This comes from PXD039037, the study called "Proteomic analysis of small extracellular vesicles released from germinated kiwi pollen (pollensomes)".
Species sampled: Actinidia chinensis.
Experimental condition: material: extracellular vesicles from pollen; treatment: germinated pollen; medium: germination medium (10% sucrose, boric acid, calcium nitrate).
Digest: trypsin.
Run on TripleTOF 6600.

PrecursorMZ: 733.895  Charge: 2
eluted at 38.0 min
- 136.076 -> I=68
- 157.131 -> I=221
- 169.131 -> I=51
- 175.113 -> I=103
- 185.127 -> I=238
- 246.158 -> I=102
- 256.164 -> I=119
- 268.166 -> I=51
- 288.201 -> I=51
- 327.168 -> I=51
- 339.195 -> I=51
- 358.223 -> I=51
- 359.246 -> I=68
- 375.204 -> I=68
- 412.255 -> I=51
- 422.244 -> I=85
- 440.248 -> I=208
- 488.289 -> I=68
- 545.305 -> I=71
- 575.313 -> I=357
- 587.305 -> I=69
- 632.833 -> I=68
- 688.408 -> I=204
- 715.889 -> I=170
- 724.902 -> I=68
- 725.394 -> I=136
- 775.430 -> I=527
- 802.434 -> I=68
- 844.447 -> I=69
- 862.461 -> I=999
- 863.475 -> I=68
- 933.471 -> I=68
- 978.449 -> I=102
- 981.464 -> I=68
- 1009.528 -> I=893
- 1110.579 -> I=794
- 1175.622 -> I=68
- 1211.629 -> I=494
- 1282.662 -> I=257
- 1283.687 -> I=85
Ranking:
#1 ALATTFSSLSEALR [99%]
PTMs: none
Calculated monoisotopic mass: 1465.7777 Da
Backbone bonds with an ion: 11 of 13
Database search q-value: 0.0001
Neutral mass: 1465.775 Da
Peak assignments:
- 136.076 -> I=68 <n/a>
- 157.131 -> I=221 <a2>
- 169.131 -> I=51 <n/a>
- 175.113 -> I=103 <n/a>
- 185.127 -> I=238 <b2>
- 246.158 -> I=102 <n/a>
- 256.164 -> I=119 <b3>
- 268.166 -> I=51 <n/a>
- 288.201 -> I=51 <y2>
- 327.168 -> I=51 <n/a>
- 339.195 -> I=51 <n/a>
- 358.223 -> I=51 <n/a>
- 359.246 -> I=68 <y3>
- 375.204 -> I=68 <n/a>
- 412.255 -> I=51 <n/a>
- 422.244 -> I=85 <n/a>
- 440.248 -> I=208 <b5-H2O>
- 488.289 -> I=68 <y4>
- 545.305 -> I=71 <n/a>
- 575.313 -> I=357 <y5>
- 587.305 -> I=69 <n/a>
- 632.833 -> I=68 <y12-H2O 2+>
- 688.408 -> I=204 <y6>
- 715.889 -> I=170 <n/a>
- 724.902 -> I=68 <precursor-H2O 2+>
- 725.394 -> I=136 <precursor-NH3 2+>
- 775.430 -> I=527 <y7>
- 802.434 -> I=68 <n/a>
- 844.447 -> I=69 <y8-H2O>
- 862.461 -> I=999 <y8>
- 863.475 -> I=68 <n/a>
- 933.471 -> I=68 <n/a>
- 978.449 -> I=102 <n/a>
- 981.464 -> I=68 <n/a>
- 1009.528 -> I=893 <y9>
- 1110.579 -> I=794 <y10>
- 1175.622 -> I=68 <n/a>
- 1211.629 -> I=494 <y11>
- 1282.662 -> I=257 <y12>
- 1283.687 -> I=85 <n/a>